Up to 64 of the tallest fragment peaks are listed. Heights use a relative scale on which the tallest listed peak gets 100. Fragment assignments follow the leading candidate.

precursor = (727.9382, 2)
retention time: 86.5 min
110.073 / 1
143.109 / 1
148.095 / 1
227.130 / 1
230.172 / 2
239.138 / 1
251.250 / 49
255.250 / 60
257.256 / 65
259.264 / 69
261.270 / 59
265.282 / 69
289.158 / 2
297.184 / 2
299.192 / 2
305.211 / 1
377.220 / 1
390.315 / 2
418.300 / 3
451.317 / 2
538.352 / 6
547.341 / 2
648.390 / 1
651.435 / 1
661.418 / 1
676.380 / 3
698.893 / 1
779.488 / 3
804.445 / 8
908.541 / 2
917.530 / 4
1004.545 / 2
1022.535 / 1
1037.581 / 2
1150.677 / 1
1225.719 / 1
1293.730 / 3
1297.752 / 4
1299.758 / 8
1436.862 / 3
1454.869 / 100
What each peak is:
  451.317 y1 +K(+304.21)
  538.352 y2 +S
  651.435 y3 +L
  779.488 y4 +Q
  908.541 y5 +E
  1037.581 y6 +E
  418.300 b1 +(+304.21)-I
  547.341 b2 +E
  676.380 b3 +E
  804.445 b4 +Q
  917.530 b5 +L
  1004.545 b6 +S
  648.390 a3
  1454.869 p
Best match: (+304.21)-IEEQLSK(+304.21)
Confidence: 0.90
Elemental formula: C52[13C]14H113N11[15N]4O20 | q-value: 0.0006 | Protein: Sphingosine-1-phosphate lyase 1 (Sgpl1, A0A9J7F126) | Protein positions: 156-162 | Species: Cricetulus griseus | Order not fixed by the main ion series: none

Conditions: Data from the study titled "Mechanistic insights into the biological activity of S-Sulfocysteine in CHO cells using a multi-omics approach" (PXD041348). Origin (species): Cricetulus griseus. Experimental condition: run type: fraction series; strain: CHO-K1 GS; material: cells; extract: tryptic peptides, high pH reversed-phase fraction; fraction: fraction 2. The proteins were cleaved with trypsin. The instrument was timsTOF Pro.